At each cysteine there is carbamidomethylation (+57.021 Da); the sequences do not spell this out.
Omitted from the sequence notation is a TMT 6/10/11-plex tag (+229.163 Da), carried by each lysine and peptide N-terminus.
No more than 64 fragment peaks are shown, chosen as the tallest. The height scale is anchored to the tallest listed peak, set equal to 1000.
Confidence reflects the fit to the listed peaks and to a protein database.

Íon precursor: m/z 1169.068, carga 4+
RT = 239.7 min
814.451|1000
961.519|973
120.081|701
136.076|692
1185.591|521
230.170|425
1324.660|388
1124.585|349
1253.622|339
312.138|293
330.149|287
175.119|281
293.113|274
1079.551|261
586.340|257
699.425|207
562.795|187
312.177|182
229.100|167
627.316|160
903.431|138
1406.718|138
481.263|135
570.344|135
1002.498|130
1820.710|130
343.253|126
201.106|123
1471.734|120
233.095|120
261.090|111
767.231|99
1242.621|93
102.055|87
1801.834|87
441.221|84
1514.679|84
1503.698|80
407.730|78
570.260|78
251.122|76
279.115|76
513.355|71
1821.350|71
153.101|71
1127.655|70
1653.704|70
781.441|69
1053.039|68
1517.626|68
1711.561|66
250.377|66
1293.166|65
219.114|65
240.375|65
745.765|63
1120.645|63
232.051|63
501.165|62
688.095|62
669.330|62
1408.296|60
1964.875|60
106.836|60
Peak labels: imm. E (102.055); imm. F (120.081); imm. Y (136.076); y1 (175.119); internal PM-CO (201.106); internal AF (219.114); internal PM (229.100); tag ion (230.170); internal MT (233.095); internal FM-CO (251.122); internal ME (261.090); internal FM (279.115); internal YE (293.113); internal PMT-H2O (312.138); y2 (312.177); internal PMT (330.149); b1 (343.253); y3 (441.221); y4 (570.260); internal PDK (570.344); b3 (586.340); y5 (669.330); b4 (699.425); internal PDKPN (781.441); b5 (814.451); y7 (903.431); b6 (961.519); y8 (1002.498); y16^2 (1079.551); b7 (1124.585); y18^2 (1185.591); b8 (1253.622); b9 (1324.660); y22^2 (1406.718); b10 (1471.734)
Potential peptides:
1. LNEIDFYEAFMEEPMTIPDKPNSEEEIVSFVEEHR at M+1 (prob. 80%)

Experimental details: The material is from Mus musculus. Recorded for this sample: strain: C57BL/6 background; material: tibialis anterior muscle; health: mixed: healthy and Duchenne muscular dystrophy models; time: 80 weeks of age; multiplexed genotypes: wild type, mdx, mdx52 (3 mice each). For digestion, trypsin was used. Measured on Q Exactive (HCD).